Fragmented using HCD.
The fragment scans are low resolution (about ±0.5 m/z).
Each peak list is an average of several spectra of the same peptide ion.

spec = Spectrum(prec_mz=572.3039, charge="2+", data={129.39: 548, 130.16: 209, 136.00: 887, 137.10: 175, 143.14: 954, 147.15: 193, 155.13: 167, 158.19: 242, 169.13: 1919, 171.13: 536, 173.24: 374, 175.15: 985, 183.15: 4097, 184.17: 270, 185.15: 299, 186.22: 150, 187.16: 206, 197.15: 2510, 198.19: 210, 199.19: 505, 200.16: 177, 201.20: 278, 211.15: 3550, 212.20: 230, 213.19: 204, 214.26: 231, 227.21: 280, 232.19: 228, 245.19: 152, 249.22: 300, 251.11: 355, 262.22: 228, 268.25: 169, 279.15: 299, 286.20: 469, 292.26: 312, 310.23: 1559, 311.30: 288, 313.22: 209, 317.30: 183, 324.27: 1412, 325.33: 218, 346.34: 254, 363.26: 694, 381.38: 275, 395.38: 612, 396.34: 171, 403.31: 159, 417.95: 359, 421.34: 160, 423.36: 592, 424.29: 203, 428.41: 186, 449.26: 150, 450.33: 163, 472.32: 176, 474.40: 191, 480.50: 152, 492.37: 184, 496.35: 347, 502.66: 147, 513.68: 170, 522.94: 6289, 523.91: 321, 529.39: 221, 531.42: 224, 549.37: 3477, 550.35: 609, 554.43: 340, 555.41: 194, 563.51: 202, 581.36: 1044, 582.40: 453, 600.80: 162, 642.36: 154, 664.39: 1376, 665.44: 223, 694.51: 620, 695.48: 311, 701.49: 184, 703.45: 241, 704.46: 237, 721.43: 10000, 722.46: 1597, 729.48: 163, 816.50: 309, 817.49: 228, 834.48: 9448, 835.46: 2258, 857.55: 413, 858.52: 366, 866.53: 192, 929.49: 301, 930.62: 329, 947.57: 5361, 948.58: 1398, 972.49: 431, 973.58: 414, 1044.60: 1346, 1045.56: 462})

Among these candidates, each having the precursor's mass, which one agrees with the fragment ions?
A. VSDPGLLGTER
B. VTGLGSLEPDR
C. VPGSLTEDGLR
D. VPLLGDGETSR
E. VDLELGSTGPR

D - VPLLGDGETSR. The counts of b and y ions that match are 5 for A, 6 for B, 7 for C, 17 for D and 5 for E.

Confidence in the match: 99%
What each peak is: y1-NH3 at 158.19; a2 at 169.13; y1 at 175.15; b2 at 197.15; y2 at 262.22; b3-H2O at 292.26; b3 at 310.23; y3 at 363.26; a4 at 395.38; b4 at 423.36; b4 iso1 at 424.29; y10 2+ at 522.94; y5 at 549.37; y5 iso1 at 550.35; y6 at 664.39; y6 iso1 at 665.44; y7-H2O at 703.45; y7 at 721.43; y7 iso1 at 722.46; y8-H2O at 816.50; y8 at 834.48; y8 iso1 at 835.46; y9-H2O at 929.49; y9 at 947.57; y9 iso1 at 948.58; y10 at 1044.60; y10 iso1 at 1045.56